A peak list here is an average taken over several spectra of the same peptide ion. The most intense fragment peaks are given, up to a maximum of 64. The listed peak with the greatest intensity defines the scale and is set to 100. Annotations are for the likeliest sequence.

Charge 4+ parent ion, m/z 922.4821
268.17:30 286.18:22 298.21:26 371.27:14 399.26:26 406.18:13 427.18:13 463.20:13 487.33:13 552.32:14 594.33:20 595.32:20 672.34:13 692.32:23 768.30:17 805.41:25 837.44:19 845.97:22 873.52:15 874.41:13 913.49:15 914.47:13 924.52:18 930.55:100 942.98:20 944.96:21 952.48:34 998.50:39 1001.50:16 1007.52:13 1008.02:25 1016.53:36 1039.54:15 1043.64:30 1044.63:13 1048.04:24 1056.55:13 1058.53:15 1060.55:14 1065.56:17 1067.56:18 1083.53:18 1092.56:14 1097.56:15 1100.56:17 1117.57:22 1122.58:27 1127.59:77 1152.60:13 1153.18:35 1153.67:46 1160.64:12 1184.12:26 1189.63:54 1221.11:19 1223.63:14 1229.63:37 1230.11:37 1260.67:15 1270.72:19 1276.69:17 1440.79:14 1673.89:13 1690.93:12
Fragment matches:
* 487.33 = y4
* 873.52 = y7 +SWI
* 930.55 = y8 +G
* 1043.64 = y9 +L
* 1690.93 = b15
* 845.97 = b15 2+
* 1016.53 = b18 2+ +PED
* 1100.56 = b20 2+ +PA
* 1229.63 = b22 2+ +EE
* 1067.56 = b28 3+
* 1230.11 = y21-NH3 2+
* 1673.89 = b15-NH3
* 837.44 = b15-NH3 2+
* 1007.52 = b18-H2O 2+
* 1008.02 = b18-NH3 2+
* 1056.55 = b19-NH3 2+
* 1221.11 = b22-NH3 2+
* 427.18 = internal PAEE
Rank 1: QTGETLKINILDHNIPEDPAEEWLGSWINLLK [good]
Chemical formula: C167H260N42O52; Calculated monoisotopic mass: 3685.8992 Da

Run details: Origin (species): Escherichia coli. The technique used to fragment the peptides was HCD.